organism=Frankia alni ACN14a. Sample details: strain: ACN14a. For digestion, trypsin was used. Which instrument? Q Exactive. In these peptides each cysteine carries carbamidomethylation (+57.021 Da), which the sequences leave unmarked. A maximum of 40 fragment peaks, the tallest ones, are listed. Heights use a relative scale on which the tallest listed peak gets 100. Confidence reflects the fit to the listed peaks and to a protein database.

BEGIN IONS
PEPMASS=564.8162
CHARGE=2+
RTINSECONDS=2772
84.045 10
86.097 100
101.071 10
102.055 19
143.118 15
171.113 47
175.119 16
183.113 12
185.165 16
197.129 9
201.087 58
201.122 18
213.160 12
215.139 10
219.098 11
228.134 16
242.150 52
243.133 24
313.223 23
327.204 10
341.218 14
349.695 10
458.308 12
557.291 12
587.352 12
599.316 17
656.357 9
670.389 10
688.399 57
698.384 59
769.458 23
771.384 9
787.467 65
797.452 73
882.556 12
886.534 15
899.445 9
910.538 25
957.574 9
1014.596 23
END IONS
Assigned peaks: imm. E-H2O (84.045), imm. L/I (86.097), a1 (102.055), y2-H2O (201.087), y2 (219.098), b6^2+ (349.695), b5 (599.316), a6 (670.389), b6 (698.384), a7 (769.458), b7 (797.452), b8 (910.538)
Assignment: ERDVVVVLEA (prob. 0.90)
Modified residues: none
Mass error: -0.7 ppm
Species: Frankia alni
Residues whose order the peaks leave open: E1-V5, E9-A10
Likely interfering peptide: IGAVVTEVLAR, charge 2, m/z 564.34; its peaks: b2 (171.113), y1 (175.119), b3 (242.150), b4 (341.218), y4 (458.308), y5 (587.352), y6 (688.399), y7 (787.467), y8 (886.534), y9 (957.574), y10 (1014.596)